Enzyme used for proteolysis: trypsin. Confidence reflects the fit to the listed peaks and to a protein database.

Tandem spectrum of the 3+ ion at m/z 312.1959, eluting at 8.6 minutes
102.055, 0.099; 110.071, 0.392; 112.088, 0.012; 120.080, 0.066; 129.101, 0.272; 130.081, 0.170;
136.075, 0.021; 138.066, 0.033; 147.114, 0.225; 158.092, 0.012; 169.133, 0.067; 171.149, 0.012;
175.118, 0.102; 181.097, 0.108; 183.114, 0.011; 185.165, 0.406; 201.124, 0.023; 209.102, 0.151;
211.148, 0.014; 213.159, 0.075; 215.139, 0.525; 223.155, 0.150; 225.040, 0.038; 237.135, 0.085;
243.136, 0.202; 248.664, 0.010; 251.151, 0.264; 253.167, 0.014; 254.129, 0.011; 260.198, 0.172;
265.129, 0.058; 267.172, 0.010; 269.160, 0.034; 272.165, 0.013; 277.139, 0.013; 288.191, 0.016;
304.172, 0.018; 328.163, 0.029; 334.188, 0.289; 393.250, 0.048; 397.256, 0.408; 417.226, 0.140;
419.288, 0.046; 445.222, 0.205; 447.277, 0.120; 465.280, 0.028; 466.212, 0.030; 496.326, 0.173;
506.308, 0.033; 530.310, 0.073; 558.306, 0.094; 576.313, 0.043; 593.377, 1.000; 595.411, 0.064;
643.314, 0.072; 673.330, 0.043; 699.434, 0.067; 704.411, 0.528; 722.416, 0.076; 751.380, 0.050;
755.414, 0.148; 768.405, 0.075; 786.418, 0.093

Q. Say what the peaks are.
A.
| m/z | ion |
|---|---|
| 593.377 | y5 |
| 704.411 | y6-H2O |
| 215.139 | internal IE-CO |
| 397.256 | y3 |
| 185.165 | a2 |
| 110.071 | Imm-H |
| 334.188 | internal PVH |
| 129.101 | y1-H2O |
| 251.151 | internal HI |
| 147.114 | y1 |
| 243.136 | internal IE |
| 496.326 | y4 |
| 260.198 | y2 |
| 223.155 | internal HI-CO |
| 102.055 | Imm-E |
| 237.135 | internal VH |
| 722.416 | y6 |
| 213.159 | b2 |
| 248.664 | y4²⁺ |

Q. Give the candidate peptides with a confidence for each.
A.
1. VIEPVHIK, near certain

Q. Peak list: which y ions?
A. y1, y2, y3, y4, y5 and y6.